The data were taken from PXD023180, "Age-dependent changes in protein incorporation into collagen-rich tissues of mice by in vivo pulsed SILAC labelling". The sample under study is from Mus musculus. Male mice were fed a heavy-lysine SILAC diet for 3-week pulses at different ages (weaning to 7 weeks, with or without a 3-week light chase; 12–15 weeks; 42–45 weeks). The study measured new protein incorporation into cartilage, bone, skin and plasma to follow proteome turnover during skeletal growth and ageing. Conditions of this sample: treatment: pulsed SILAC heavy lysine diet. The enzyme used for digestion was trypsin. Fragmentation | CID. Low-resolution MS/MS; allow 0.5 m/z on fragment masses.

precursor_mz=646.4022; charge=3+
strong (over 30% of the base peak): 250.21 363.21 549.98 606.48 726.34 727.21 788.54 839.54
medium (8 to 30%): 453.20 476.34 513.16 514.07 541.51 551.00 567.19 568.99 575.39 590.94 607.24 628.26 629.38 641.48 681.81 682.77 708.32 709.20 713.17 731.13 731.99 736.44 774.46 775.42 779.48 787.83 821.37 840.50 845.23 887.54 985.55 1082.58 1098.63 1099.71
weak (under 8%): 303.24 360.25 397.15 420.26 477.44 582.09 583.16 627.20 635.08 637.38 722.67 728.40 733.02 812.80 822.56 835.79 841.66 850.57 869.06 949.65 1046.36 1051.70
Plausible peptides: {"VTIAQGGVLPNIQAVLLPK[Label:13C(6)]": "99%"}
Calculated mass: 1936.1817 Da
Precursor error: +1.6 ppm
Explained intensity: 62%
Measured neutral mass: 1936.185 Da
Residues the ladder does not order: V1-T2, I3-Q5, P10-N11, Q13-A14, P18-K19
Interpreted peaks: 250.21 y2; 363.21 y3; 420.26 b9^2; 476.34 y4; 477.44 y4+i; 513.16 b5; 549.98 y10^2; 575.39 y5; 606.48 y11^2; 627.20 b7; 637.38 b13-H2O^2; 681.81 b14^2; 708.32 b8-H2O; 713.17 y14^2; 726.34 b8; 727.21 b8+i; 774.46 y7; 775.42 y7+i; 787.83 b16^2; 839.54 b9; 840.50 b9+i; 869.06 y17^2; 887.54 y8; 1098.63 y10; 1099.71 y10+i